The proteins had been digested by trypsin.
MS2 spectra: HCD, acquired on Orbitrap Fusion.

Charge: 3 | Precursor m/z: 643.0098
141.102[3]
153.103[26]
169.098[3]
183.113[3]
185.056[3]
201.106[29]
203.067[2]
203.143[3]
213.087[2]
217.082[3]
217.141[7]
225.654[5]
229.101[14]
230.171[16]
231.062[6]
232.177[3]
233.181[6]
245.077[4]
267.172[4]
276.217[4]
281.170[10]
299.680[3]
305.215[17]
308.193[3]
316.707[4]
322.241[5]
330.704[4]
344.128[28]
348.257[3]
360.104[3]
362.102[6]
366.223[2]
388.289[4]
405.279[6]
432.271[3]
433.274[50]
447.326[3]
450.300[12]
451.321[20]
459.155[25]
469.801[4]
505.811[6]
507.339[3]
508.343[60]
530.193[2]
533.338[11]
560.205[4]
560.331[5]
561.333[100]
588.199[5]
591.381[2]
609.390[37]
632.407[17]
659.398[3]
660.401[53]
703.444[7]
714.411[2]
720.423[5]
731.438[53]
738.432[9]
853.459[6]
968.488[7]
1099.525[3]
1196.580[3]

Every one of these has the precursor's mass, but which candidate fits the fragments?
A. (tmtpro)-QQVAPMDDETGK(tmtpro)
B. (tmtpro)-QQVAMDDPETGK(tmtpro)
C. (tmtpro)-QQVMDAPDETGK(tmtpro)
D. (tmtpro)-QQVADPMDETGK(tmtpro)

(tmtpro)-QQVAPMDDETGK(tmtpro), choice A. In terms of matched b and y ions, the counts are 12 for A, 9 for B, 8 for C and 10 for D.

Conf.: confident
Assignments:
561.333 → b2
508.343 → y2
660.401 → b3
731.438 → b4
433.274 → b1
609.390 → y3
201.106 → internal-PM-CO
344.128 → internal-PMD
459.155 → internal-PMDD
451.321 → y1
305.215 → tag ion
632.407 → a3
229.101 → internal-PM
533.338 → a2
738.432 → y4
968.488 → y6
703.444 → a4
362.102 → internal-MDD
405.279 → a1
853.459 → y5
231.062 → internal-DD
720.423 → y4-H2O
588.199 → internal-PMDDE
245.077 → internal-DE
169.098 → internal-AP
217.082 → internal-DE-CO
141.102 → internal-AP-CO
1196.580 → y8
360.104 → internal-DDE
1099.525 → y7
714.411 → b4-NH3
591.381 → y3-H2O
203.067 → internal-DD-CO